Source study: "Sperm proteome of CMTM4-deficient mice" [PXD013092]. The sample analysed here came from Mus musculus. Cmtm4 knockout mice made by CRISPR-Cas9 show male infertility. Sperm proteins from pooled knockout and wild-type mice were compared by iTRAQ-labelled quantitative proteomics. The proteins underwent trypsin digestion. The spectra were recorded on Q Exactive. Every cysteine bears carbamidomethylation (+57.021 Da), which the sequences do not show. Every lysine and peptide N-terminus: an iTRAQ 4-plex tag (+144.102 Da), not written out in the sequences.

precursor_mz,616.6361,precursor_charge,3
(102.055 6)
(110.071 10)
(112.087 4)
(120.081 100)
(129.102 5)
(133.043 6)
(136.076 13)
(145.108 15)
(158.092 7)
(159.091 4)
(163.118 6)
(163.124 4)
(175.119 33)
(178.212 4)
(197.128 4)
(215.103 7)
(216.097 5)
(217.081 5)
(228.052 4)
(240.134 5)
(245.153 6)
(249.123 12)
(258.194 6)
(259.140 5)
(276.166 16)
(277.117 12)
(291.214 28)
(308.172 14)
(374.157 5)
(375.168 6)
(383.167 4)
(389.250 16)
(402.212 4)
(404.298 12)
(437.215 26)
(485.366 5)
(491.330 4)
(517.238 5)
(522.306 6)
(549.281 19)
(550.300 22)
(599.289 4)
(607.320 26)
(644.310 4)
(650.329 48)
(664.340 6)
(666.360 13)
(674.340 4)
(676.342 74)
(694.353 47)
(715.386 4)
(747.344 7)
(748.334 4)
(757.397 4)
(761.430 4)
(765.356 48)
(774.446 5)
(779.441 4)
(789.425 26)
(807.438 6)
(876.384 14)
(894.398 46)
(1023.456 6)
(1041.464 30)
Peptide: YELGSIFEDTCLTR
Posterior probability: 0.99
Modified residues: only the fixed ones | Calculated monoisotopic mass: 1846.8893 Da | Precursor mass error: -1.5 ppm | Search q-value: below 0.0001 | Protein match: Solute carrier organic anion transporter family member 4C1 (Slco4c1, Q8BGD4) | Protein's organism: Mus musculus | Precursor neutral mass: 1846.886 Da
Labelled peaks:
* 102.055 = imm E
* 112.087 = imm R-NH3
* 120.081 = imm F
* 133.043 = imm C(cam)
* 136.076 = imm Y
* 145.108 = whole tag
* 158.092 = y1-NH3
* 175.119 = y1
* 217.081 = DT internal
* 249.123 = FE-CO internal
* 259.140 = y2-NH3
* 276.166 = y2
* 277.117 = FE internal
* 308.172 = b1
* 375.168 = TCL internal
* 389.250 = y3
* 437.215 = b2
* 522.306 = a3
* 549.281 = y4
* 550.300 = b3
* 607.320 = b4
* 650.329 = y5
* 666.360 = a5
* 676.342 = b5-H2O
* 694.353 = b5
* 747.344 = y6-H2O
* 748.334 = y6-NH3
* 765.356 = y6
* 779.441 = a6
* 789.425 = b6-H2O
* 807.438 = b6
* 876.384 = y7-H2O
* 894.398 = y7
* 1023.456 = y8-H2O
* 1041.464 = y8